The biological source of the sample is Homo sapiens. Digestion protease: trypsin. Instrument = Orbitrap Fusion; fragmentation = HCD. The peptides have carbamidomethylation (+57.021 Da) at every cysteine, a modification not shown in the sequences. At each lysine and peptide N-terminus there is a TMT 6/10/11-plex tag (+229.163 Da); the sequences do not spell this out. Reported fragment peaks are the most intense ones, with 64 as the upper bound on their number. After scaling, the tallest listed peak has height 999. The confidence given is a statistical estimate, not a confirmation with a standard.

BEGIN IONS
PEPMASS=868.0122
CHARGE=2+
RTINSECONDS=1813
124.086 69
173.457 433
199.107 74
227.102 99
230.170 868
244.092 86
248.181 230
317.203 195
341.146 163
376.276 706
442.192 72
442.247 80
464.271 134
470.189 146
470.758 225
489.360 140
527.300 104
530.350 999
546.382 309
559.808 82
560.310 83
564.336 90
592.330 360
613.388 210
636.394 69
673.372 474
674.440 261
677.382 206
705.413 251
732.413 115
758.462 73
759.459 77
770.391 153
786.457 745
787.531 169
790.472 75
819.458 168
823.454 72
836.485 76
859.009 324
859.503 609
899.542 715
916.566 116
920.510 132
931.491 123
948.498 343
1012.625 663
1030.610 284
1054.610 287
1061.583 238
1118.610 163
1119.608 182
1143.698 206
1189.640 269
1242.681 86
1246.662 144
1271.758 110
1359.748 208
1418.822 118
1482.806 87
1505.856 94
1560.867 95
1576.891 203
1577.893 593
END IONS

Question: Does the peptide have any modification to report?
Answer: No modification to report.

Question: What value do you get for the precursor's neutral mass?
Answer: 1734.010 Da = 2 × (m/z − 1.00728).

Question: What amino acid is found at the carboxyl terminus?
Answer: K, lysine.

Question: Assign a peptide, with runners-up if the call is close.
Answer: SFQLNELQGLK 0.99

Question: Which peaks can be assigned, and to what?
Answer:
y1	376.276
y2	489.360
y3	546.382
y4	674.440
y5	787.531
y6	916.566
y7	1030.610
y8	1143.698
y9	1271.758
y10	1418.822
b1	317.203
b2	464.271
b3	592.330
b4	705.413
b5	819.458
b6	948.498
b7	1061.583
b8	1189.640
b9	1246.662
b10	1359.748
y6-NH3	899.542
a3	564.336
a6	920.510
p-H2O^2	859.009
p-NH3^2	859.503
internal-NE	244.092
cleaved tag	230.170

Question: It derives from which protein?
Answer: Lactotransferrin (LTF, P02788), residues 122 to 132.